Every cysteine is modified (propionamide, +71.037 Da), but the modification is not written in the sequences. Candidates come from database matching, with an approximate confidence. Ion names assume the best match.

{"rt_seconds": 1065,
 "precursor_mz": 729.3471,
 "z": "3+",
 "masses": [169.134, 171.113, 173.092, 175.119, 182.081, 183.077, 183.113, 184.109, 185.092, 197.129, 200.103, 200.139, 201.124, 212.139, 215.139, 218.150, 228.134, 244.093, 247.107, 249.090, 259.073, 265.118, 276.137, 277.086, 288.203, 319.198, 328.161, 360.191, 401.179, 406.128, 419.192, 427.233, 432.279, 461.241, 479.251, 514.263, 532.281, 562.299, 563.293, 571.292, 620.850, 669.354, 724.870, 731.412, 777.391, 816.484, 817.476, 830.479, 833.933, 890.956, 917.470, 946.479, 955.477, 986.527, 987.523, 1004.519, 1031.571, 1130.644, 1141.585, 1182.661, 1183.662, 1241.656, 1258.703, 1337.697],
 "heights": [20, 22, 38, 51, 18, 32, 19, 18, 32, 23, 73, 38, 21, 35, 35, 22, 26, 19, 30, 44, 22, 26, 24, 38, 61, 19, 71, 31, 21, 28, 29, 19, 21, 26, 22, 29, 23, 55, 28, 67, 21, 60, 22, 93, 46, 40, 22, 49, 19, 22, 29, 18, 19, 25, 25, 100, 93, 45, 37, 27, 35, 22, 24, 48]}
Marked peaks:
1004.519 → y8+
731.412 → y6+
571.292 → y9++
288.203 → y2+
669.354 → y11++
175.119 → y1+
830.479 → y7+
1337.697 → y11+
777.391 → y13++
249.090 → a2+
277.086 → b2+
200.139 → internal-NL-CO
1141.585 → y9+
514.263 → y4-NH3+
406.128 → b3+
228.134 → internal-NL
197.129 → internal-PV
890.956 → y15++
724.870 → y12-H2O++
259.073 → b2-H2O+
201.124 → internal-LS
169.134 → internal-PV-CO
955.477 → y16++
244.093 → internal-EN
833.933 → y14++
183.113 → internal-LS-H2O
946.479 → y16-H2O++
First choice: M[Oxidation]EENLSEPVHCVSLNEIR
Match probability: 99%
Elemental formula: C90H148N26O33S2
Mass error: +2.3 ppm
Cleavages seen: 11 of 17
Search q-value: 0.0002
Organism: Homo sapiens
Measured neutral mass: 2185.019 Da
Looks chimeric with: AQQVSQGLDVLTAK, 2+, precursor 729.40. Ions: b2+ 200.103, y2+ 218.150, y3+ 319.198, b3+ 328.161, b4+ 427.233, y4+ 432.279, y8+ 816.484, y10+ 1031.571, y11+ 1130.644, y12+ 1258.703

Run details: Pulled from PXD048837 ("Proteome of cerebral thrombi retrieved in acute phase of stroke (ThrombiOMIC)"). The material is from Homo sapiens. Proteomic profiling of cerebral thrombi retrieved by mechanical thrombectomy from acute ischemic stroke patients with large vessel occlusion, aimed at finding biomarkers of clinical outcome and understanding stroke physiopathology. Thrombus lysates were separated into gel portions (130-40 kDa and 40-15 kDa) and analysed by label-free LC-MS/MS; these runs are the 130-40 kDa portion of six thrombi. Conditions of this sample: material: cerebral thrombus; clinical group: acute ischemic stroke with large vessel occlusion; treatment: mechanical thrombectomy; extract: gel portion 130-40 kDa, in-gel tryptic digest. The digesting enzyme was trypsin. Which instrument and fragmentation? Q Exactive and HCD.